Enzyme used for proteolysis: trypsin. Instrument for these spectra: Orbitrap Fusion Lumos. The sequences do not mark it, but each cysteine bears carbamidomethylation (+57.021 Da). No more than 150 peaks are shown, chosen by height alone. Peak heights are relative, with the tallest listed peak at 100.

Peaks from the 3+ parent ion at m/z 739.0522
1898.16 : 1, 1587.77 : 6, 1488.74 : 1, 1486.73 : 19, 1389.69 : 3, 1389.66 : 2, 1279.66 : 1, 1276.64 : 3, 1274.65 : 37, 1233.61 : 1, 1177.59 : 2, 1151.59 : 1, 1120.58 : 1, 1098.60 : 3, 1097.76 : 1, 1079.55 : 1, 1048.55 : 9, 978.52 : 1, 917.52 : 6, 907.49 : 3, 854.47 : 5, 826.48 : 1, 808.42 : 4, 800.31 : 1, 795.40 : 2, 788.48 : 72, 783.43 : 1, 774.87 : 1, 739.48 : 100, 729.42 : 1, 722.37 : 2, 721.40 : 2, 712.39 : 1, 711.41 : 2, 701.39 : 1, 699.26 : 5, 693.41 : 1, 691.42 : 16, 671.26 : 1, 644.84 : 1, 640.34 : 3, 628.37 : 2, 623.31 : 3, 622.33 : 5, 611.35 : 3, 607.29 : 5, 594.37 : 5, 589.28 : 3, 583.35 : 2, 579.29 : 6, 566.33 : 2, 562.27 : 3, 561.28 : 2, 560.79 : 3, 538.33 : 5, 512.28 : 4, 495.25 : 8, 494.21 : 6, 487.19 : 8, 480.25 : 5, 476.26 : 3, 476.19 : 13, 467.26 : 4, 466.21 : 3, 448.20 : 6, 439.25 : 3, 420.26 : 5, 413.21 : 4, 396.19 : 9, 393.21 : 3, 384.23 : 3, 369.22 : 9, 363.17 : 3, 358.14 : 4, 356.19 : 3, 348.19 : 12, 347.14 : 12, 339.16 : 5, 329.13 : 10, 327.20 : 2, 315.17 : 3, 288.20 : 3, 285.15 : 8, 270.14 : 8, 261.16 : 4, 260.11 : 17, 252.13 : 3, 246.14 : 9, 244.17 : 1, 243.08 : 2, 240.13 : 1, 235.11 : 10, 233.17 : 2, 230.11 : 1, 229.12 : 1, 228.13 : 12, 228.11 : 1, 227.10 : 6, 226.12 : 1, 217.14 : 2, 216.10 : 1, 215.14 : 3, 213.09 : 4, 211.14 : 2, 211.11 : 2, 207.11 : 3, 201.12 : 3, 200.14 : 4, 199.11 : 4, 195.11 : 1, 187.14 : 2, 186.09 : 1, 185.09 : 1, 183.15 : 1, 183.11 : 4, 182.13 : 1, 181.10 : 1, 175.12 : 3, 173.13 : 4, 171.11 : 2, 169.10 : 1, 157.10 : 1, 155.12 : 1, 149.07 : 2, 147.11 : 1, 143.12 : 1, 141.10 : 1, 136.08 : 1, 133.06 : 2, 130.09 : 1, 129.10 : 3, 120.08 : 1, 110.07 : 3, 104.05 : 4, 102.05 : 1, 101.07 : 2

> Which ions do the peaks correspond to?
  175.12 y1
  369.22 y3
  594.37 y5
  691.42 y6
  788.48 y7
  917.52 y8
  1048.55 y9
  1177.59 y10
  1274.65 y11
  1389.69 y12
  1486.73 y13
  1587.77 y14
  201.12 b2
  628.37 b6
  729.42 b7
  826.48 b8
  183.11 b2-H2O
  270.14 b3-H2O
  711.41 b7-H2O
  712.39 b7-NH3
  173.13 a2
  315.17 internal SLN
  358.14 internal PEM
  420.26 internal PPPK
  487.19 internal PEME
  699.26 internal PDPEME
  102.05 Imm-E
  104.05 Imm-M

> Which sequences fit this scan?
{"LSSLNLTPDPEMEPPPKPPR": "almost certain, 99%"}

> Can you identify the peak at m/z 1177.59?
Identity of m/z 1177.59: y10 - the last 10 residues (EMEPPPKPPR), charge 1+.

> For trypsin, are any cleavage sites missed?
No, none.

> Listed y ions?
y1, y3, y5, y6, y7, y8, y9, y10, y11, y12, y13 and y14.

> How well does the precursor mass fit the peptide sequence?
m/z calculated: 739.0524. Resulting error: -0.3 ppm.